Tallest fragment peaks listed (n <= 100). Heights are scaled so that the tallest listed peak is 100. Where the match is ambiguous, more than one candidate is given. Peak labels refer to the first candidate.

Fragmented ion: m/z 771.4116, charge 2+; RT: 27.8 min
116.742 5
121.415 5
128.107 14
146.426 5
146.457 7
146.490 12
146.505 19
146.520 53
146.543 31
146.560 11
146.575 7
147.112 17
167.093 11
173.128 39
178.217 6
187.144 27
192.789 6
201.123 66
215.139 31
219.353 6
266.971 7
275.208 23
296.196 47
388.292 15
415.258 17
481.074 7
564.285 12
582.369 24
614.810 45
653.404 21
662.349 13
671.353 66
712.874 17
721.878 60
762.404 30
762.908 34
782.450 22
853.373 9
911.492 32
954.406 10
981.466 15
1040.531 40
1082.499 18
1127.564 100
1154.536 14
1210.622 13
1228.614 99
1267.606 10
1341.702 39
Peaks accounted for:
147.112  y1
275.208  y2
388.292  y3
582.369  y4
653.404  y5
782.450  y6
911.492  y7
1040.531  y8
1127.564  y9
564.285  y9(2+)
1228.614  y10
614.810  y10(2+)
1341.702  y11
671.353  y11(2+)
721.878  y12(2+)
201.123  b2
415.258  b4
1154.536  b10
1267.606  b11
1210.622  y10-H2O
662.349  y11-H2O(2+)
712.874  y12-H2O(2+)
296.196  b3-H2O
173.128  a2
762.404  precursor-H2O(2+)
762.908  precursor-NH3(2+)
187.144  int(TL-CO)
215.139  int(TL)
Peptide call: VTLTSEEEAH(+57.02)LKK (90%)
PTMs: carbamidomethylation on H10
Backbone bonds with an ion: 12 of 12
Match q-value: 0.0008
Stretches of unproven order: none

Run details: Sample details: material: aldolase protein. enzyme=trypsin. The fragmentation method was HCD.